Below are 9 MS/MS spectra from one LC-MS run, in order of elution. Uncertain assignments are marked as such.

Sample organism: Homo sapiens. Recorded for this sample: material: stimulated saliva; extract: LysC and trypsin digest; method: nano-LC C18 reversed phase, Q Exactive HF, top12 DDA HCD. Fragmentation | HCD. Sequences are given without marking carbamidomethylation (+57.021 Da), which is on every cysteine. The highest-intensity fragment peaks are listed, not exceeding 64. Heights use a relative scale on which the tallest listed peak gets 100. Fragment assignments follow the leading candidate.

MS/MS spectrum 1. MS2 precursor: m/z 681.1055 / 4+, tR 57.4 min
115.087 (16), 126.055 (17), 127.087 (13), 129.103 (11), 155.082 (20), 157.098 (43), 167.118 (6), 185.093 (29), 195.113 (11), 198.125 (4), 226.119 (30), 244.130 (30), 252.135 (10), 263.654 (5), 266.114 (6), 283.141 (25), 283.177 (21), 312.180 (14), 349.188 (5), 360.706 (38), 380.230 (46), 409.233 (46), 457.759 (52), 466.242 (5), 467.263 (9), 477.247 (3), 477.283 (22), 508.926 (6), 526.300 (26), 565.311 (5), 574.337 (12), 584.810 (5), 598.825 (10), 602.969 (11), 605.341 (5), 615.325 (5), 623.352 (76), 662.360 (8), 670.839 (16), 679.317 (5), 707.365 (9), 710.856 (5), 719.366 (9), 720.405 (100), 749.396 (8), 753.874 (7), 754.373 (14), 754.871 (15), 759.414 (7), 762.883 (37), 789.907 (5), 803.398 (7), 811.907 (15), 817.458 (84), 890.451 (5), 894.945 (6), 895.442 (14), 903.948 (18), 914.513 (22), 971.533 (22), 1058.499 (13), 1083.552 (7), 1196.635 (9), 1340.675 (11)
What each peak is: 244.130: y2 +PQ; 526.300: y5 +PGK; 263.654: y5 2+; 623.352: y6 +P; 312.180: y6 2+; 720.405: y7 +P; 360.706: y7 2+; 817.458: y8 +P; 409.233: y8 2+; 914.513: y9 +P; 457.759: y9 2+; 971.533: y10 +G; 1196.635: y12 +PQ; 598.825: y12 2+; 185.093: b2 +SP; 467.263: b5 +PGK; 749.396: b8 +PQG; 584.810: b12 2+; 762.883: b16 2+; 903.948: b19 2+ +PQG; 226.119: y2-H2O; 753.874: b16-H2O 2+; 754.373: b16-NH3 2+; 894.945: b19-H2O 2+; 895.442: b19-NH3 2+; 157.098: a2; 127.087: int PG-CO; 155.082: int PG; 167.118: int PP-CO; 195.113: int PP; 252.135: int PPG; 283.141: int PQG; 283.177: int PGK; 349.188: int GPPP; 380.230: int PPGK; 477.247: int PQGPP; 477.283: int PPGKP; 565.311: int PGKPQG; 574.337: int PPPPGK; 605.341: int PPGKPQ; 754.871: b16-NH3 2+ M+1
Possible identities:
1. SPPGKPQGPPPQGGNQPQGPPPPPGKPQ via the M+1 peak (fairly confident)
Formula: C121H186N36O36; Calculated mass: 2719.3830 Da

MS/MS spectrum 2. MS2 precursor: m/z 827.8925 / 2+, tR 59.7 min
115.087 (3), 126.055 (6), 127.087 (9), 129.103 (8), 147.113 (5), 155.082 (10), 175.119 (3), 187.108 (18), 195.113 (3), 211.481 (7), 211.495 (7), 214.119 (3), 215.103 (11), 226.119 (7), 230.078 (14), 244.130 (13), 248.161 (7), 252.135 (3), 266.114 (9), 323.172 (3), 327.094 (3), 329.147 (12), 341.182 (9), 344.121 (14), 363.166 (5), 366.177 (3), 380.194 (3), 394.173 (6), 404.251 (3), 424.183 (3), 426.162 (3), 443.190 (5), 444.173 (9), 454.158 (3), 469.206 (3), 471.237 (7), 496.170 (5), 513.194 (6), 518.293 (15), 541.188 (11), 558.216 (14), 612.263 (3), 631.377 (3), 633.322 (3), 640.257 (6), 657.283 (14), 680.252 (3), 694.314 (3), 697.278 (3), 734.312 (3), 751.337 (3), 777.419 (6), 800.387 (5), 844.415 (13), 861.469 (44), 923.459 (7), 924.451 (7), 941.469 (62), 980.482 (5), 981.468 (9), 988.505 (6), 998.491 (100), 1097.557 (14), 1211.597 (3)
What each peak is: 147.113: y1 +K; 248.161: y2 +T; 404.251: y4 +GV; 518.293: y5 +N; 633.322: y6 +D; 844.415: y8 +PN; 941.469: y9 +P; 471.237: y9 2+; 998.491: y10 +G; 1097.557: y11 +V; 129.103: y1-H2O; 923.459: y9-H2O; 924.451: y9-NH3; 980.482: y10-H2O; 981.468: y10-NH3; 115.087: a1; 127.087: int GP-CO; 155.082: int GP; 195.113: int PP; 230.078: int ND; 252.135: int GPP; 344.121: int NDN; 366.177: int GPPN; 424.183: int PPND
Possible identities:
1. [Carbamyl]-VNDWVGPPNDNGVTK (fairly confident)
Formula: C71H107N21O25; Calculated mass: 1653.7747 Da; Precursor mass error: -2.6 ppm

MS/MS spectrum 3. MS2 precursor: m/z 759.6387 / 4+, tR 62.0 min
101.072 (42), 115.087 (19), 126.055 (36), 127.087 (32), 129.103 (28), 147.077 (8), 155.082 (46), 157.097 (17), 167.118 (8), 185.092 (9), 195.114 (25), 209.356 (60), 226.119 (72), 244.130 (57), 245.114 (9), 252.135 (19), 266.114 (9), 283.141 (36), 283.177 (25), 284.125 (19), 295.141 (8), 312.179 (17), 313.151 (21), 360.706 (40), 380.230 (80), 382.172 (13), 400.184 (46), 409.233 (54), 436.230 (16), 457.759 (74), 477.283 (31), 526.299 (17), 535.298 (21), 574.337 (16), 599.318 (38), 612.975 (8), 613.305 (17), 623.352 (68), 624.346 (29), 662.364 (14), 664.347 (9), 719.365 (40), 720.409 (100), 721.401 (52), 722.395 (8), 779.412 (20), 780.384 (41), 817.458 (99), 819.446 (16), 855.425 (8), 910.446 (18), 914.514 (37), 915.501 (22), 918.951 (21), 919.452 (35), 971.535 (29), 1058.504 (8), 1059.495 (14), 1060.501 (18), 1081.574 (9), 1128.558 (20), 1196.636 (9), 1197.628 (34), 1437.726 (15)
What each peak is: 147.077: y1 +Q; 244.130: y2 +P; 526.299: y5 +PGK; 623.352: y6 +P; 312.179: y6 2+; 720.409: y7 +P; 360.706: y7 2+; 817.458: y8 +P; 409.233: y8 2+; 914.514: y9 +P; 457.759: y9 2+; 971.535: y10 +G; 1197.628: y12 +PQ[Deamidated]; 599.318: y12 2+; 226.119: y2-H2O; 252.135: int PPG; 283.141: int PQG; 283.177: int PGK; 284.125: int PQ[Deamidated]G; 380.230: int PPGK; 477.283: int PPGKP; 574.337: int PPPPGK; 101.072: Q immonium
Possible identities:
1. SARSPPGKPQGPPPQGGNQPQ[Deamidated]GPPPPPGKPQ (leaning)

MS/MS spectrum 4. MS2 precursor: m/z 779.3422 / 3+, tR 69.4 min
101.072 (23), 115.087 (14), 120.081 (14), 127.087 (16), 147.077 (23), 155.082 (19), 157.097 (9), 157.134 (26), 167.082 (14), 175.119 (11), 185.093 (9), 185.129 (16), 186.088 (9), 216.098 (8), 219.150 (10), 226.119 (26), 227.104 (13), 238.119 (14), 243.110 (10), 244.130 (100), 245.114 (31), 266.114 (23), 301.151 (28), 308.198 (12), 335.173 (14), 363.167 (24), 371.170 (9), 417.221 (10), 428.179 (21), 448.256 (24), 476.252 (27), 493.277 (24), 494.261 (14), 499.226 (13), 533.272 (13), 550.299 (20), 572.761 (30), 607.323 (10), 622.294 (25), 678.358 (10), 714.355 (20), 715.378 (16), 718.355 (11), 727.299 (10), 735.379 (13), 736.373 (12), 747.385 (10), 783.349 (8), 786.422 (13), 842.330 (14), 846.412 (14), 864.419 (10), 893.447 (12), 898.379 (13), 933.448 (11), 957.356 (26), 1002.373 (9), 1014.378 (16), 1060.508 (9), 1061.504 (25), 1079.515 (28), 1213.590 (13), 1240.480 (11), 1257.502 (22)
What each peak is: 147.077: y1 +Q; 244.130: y2 +P; 301.151: y3 +G; 1002.373: y10; 1257.502: y13 +PSA; 186.088: b2 +QG; 493.277: b5 +PPL; 550.299: b6 +G; 607.323: b7 +G; 735.379: b8 +Q; 864.419: b9 +Q[Deamidated]; 1079.515: b11 +SQ; 226.119: y2-H2O; 227.104: y2-NH3; 1240.480: y13-NH3; 266.114: b3-NH3; 363.167: b4-NH3; 476.252: b5-NH3; 533.272: b6-NH3; 718.355: b8-NH3; 846.412: b9-H2O; 933.448: b10-H2O; 1061.504: b11-H2O; 101.072: a1; 127.087: int GP-CO; 155.082: int GP; 157.097: int PS-CO; 167.082: int PS-H2O; 185.093: int PS; 216.098: int SQ; 243.110: int NQ; 308.198: int PPL; 428.179: int PSAGD
Possible identities:
1. QGPPLGGQQ[Deamidated]SQPSAGDGNQDDGPQ (tentative)
2. QGPPLGGQ[Deamidated]QSQPSAGDGNQDDGPQ (doubtful)
3. QGPPLGGQQSQ[Deamidated]PSAGDGNQDDGPQ (doubtful)
The peaks do not settle the modification site.

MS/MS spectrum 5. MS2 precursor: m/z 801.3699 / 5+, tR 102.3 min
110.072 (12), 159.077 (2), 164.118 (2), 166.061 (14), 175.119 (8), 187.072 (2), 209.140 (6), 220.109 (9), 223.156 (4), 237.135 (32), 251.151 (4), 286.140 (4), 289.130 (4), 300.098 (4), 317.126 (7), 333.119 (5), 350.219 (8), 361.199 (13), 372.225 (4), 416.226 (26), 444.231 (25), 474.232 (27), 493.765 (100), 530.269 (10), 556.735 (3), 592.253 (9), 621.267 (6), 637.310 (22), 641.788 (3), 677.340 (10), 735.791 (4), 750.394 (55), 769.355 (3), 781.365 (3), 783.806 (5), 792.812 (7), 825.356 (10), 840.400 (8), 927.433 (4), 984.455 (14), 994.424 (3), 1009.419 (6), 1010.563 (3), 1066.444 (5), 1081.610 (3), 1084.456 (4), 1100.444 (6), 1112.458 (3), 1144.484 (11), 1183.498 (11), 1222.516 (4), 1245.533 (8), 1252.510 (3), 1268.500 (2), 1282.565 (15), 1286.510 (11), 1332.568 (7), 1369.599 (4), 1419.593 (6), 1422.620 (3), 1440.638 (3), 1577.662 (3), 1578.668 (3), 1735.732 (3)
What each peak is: 175.119: y1 +R; 416.226: y4 +PGS; 530.269: y5 +N; 677.340: y6 +F; 840.400: y7 +Y; 927.433: y8 +S; 984.455: y9 +G; 1144.484: y10 +C; 1245.533: y11 +T; 1332.568: y12 +S; 1419.593: y13 +S; 1577.662: y15 +GT; 1735.732: y17 +SA; 286.140: int VDA; 110.072: H immonium; 1578.668: y15 M+1
Possible identities:
1. [Carbamyl]-NN[Deamidated]VGVRIYVDAVINHMSGNAVSAGTSSTCGSYFNPGSR (doubtful)
2. [Carbamyl]-NNVGVRIYVDAVIN[Deamidated]HMSGNAVSAGTSSTCGSYFNPGSR (doubtful)
3. [Carbamyl]-NNVGVRIYVDAVINHMSGN[Deamidated]AVSAGTSSTCGSYFNPGSR (doubtful)
4. [Carbamyl]-N[Deamidated]NVGVRIYVDAVINHMSGNAVSAGTSSTCGSYFNPGSR (doubtful)
The peaks do not settle the modification site.

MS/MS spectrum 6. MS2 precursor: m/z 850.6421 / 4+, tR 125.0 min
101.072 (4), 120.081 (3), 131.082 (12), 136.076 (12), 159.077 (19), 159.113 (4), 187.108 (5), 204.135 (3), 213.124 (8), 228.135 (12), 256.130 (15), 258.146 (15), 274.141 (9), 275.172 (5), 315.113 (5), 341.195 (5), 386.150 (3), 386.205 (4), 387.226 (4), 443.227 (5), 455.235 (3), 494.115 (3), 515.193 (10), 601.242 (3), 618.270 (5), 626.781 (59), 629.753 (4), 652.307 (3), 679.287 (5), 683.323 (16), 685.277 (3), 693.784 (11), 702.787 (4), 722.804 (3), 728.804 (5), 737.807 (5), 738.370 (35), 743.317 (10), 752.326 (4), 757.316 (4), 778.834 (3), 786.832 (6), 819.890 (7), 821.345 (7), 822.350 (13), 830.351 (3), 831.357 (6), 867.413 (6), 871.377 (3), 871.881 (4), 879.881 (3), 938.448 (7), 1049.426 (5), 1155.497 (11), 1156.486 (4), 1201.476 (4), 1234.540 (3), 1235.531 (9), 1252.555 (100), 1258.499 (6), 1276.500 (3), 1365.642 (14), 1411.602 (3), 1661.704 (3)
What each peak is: 204.135: y2 +GK; 341.195: y3 +H; 455.235: y4 +N; 738.370: y6 +PW; 867.413: y7 +E; 938.448: y8 +A; 1155.497: y10 +GC; 1365.642: y12 +LP; 683.323: y12 2+; 819.890: y15 2+ +SSV; 187.108: y2-NH3; 618.270: b11-NH3 2+; 256.130: int SVS-H2O; 274.141: int SVS; 315.113: int PGC; 386.150: int PGCA; 387.226: int SSVL; 515.193: int PGCAE; 101.072: Q immonium; 136.076: Y immonium
Possible identities:
1. [Carbamyl]-VQGPPERDLCGCYSVSSVLPGCAEPWNHGK (fairly confident)
Formula: C144H219N43O47S3; Calculated mass: 3398.5231 Da; Precursor mass error: +4.8 ppm

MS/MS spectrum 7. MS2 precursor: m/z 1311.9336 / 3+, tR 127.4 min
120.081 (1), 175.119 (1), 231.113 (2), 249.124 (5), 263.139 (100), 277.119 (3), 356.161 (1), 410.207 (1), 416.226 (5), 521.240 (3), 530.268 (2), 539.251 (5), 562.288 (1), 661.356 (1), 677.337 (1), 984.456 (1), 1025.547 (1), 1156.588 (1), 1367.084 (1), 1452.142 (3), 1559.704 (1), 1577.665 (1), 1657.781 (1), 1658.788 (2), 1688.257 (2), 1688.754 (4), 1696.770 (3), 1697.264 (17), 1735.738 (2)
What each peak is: 175.119: y1 +R; 416.226: y4 +PGS; 530.268: y5 +N; 677.337: y6 +F; 984.456: y9 +GSY; 1577.665: y15; 1735.738: y17 +SA; 120.081: F immonium
Possible identities:
1. NVGVRIYVDAVINHM[Oxidation]CGNAVSAGTSSTCGSYFNPGSR (tentative)

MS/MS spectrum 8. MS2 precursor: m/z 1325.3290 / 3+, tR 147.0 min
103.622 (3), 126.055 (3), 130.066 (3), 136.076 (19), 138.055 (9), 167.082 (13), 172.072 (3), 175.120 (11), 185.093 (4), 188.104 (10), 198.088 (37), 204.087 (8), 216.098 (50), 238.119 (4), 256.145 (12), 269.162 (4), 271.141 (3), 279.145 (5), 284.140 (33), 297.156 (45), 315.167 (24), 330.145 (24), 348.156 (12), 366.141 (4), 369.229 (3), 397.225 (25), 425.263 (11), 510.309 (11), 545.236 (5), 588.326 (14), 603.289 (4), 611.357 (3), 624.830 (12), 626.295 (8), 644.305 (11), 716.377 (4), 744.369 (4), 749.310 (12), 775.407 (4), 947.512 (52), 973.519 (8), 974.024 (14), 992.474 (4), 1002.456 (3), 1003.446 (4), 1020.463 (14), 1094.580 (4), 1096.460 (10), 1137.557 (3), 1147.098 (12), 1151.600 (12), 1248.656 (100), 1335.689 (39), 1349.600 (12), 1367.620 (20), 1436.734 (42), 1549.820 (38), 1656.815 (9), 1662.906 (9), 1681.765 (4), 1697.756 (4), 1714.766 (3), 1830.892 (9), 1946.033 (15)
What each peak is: 175.120: y1 +R; 425.263: y3 +HI; 588.326: y4 +Y; 947.512: y7 +PYV; 1094.580: y8 +F; 1151.600: y9 +G; 1248.656: y10 +P; 624.830: y10 2+; 1335.689: y11 +S; 1436.734: y12 +T; 1549.820: y13 +L; 775.407: y13 2+; 1662.906: y14 +I; 1946.033: y16 +PW; 973.519: y16 2+; 1147.098: y19 2+ +PSY; 1656.815: y29 2+; 216.098: b2 +NT; 315.167: b3 +V; 1681.765: b16; 198.088: b2-H2O; 297.156: b3-H2O; 644.305: b6-H2O; 188.104: a2; 167.082: int PS-H2O; 172.072: int GN; 185.093: int PS; 256.145: int PW-CO; 284.140: int PW; 330.145: int PSY-H2O; 348.156: int PSY; 397.225: int PWI; 510.309: int PWIL; 611.357: int PWILT; 744.369: int PSYPWI; 136.076: Y immonium; 974.024: y16 2+ M+1
Possible identities:
1. NTVPSYPGNTYTDTGLPSYPWILTSPGFPYVYHIR (fairly confident)
Formula: C188H265N43O53; Calculated mass: 3972.9363 Da; Precursor mass error: +7.3 ppm

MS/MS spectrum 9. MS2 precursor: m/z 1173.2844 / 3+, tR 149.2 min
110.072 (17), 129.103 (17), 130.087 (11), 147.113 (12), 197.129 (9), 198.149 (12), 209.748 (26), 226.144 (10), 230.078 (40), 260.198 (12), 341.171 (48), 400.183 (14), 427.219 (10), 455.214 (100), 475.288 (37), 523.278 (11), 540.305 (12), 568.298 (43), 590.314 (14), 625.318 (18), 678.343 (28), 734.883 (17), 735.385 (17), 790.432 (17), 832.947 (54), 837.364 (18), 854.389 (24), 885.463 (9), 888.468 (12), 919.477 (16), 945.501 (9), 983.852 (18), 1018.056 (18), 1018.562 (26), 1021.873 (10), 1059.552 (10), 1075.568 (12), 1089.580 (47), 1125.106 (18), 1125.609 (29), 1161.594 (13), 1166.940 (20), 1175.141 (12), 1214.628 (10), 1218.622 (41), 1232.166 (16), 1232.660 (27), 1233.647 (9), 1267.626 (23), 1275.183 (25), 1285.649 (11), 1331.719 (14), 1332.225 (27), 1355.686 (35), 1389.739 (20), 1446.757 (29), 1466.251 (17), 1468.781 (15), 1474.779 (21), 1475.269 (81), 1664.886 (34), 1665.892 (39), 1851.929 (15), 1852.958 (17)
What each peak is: 147.113: y1 +K; 260.198: y2 +L; 475.288: y4 +NT; 590.314: y5 +D; 790.432: y7 +TV; 919.477: y8 +E; 1089.580: y10 +GL; 1218.622: y11 +E; 1355.686: y12 +H; 678.343: y12 2+; 1468.781: y13 +L; 734.883: y13 2+; 1664.886: y15 +PV; 832.947: y15 2+; 1018.056: y18 2+ +KLE; 1075.568: y19 2+ +D; 1125.106: y20 2+ +V; 1275.183: y23 2+ +SNV; 1331.719: y24 2+ +L; 1446.757: y26 2+ +N[Deamidated]D; 1475.269: y27 2+ +G; 1059.552: y29 3+ +NL; 129.103: y1-H2O; 130.087: y1-NH3; 888.468: y16-H2O 2+; 945.501: y17-NH3 2+; 1466.251: y27-H2O 2+; 197.129: int PV; 230.078: int DN; 400.183: int DNLG; 110.072: H immonium; 735.385: y13 2+ M+1; 1018.562: y18 2+ M+1; 1125.609: y20 2+ M+1; 1332.225: y24 2+ M+1; 1665.892: y15 M+1
Possible identities:
1. LLDNLGN[Deamidated]DLSNVVDKLEPVLHEGLETVDNTLK (leaning)
2. LLDNLGNDLSN[Deamidated]VVDKLEPVLHEGLETVDNTLK (doubtful)
3. LLDNLGNDLSNVVDKLEPVLHEGLETVDNTLK via the M+1 peak (doubtful)
4. LLDN[Deamidated]LGNDLSNVVDKLEPVLHEGLETVDNTLK (doubtful)